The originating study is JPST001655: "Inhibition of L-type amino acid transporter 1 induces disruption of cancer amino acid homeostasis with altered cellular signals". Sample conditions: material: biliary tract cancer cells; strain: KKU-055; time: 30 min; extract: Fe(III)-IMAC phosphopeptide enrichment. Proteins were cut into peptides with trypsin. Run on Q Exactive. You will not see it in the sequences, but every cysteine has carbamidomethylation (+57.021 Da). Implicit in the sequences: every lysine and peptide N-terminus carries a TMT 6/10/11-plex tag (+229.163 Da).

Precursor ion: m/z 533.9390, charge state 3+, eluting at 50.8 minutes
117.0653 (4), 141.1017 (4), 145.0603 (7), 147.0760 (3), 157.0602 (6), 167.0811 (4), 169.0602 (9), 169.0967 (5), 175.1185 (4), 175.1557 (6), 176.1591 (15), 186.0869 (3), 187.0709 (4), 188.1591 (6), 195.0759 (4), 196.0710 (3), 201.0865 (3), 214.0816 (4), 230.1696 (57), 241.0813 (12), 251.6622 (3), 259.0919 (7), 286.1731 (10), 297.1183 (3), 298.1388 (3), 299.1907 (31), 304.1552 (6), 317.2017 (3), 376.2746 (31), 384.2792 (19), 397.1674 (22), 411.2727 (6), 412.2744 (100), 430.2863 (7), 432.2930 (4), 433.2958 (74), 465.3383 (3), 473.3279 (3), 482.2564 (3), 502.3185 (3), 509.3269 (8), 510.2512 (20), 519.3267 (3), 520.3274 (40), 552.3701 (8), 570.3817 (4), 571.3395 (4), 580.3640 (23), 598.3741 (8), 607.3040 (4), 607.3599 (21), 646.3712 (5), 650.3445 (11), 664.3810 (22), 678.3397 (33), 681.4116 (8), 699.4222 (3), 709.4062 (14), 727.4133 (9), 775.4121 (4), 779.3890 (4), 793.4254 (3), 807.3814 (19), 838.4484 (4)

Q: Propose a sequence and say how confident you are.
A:
* S[Phospho]LPAEEGSSGK	99%

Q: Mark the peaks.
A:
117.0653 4 internal GS-CO
141.1017 4 internal PA-CO
145.0603 7 internal GS
147.0760 3 ?
157.0602 6 ?
167.0811 4 ?
169.0602 9 internal EG-H2O
169.0967 5 internal PA
175.1185 4 ?
175.1557 6 ?
176.1591 15 ?
186.0869 3 ?
187.0709 4 internal EG
188.1591 6 ?
195.0759 4 ?
196.0710 3 ?
201.0865 3 internal AE
214.0816 4 ?
230.1696 57 tag ion
241.0813 12 internal EE-H2O
251.6622 3 y3-H2O^2+
259.0919 7 internal EE
286.1731 10 ?
297.1183 3 ?
298.1388 3 internal PAE
299.1907 31 ?
304.1552 6 ?
317.2017 3 ?
376.2746 31 y1
384.2792 19 ?
397.1674 22 b1
411.2727 6 ?
412.2744 100 b2-H3PO4
430.2863 7 ?
432.2930 4 ?
433.2958 74 y2
465.3383 3 ?
473.3279 3 ?
482.2564 3 a2
502.3185 3 y3-H2O
509.3269 8 b3-H3PO4
510.2512 20 b2
519.3267 3 ?
520.3274 40 y3
552.3701 8 ?
570.3817 4 ?
571.3395 4 ?
580.3640 23 b4-H3PO4
598.3741 8 ?
607.3040 4 b3
607.3599 21 y4
646.3712 5 y5-H2O
650.3445 11 a4
664.3810 22 y5
678.3397 33 b4
681.4116 8 ?
699.4222 3 ?
709.4062 14 b5-H3PO4
727.4133 9 ?
775.4121 4 y6-H2O
779.3890 4 a5
793.4254 3 y6
807.3814 19 b5
838.4484 4 b6-H3PO4

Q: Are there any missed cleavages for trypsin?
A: No.

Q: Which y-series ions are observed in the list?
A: y1, y2, y3, y4, y5 and y6.

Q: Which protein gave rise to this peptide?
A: G patch domain-containing protein 8 (GPATCH8, Q9UKJ3), residues 758 to 768.

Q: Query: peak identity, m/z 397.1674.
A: The ion at m/z 397.1674 is b1, corresponding to the first residue (S), charge 1+.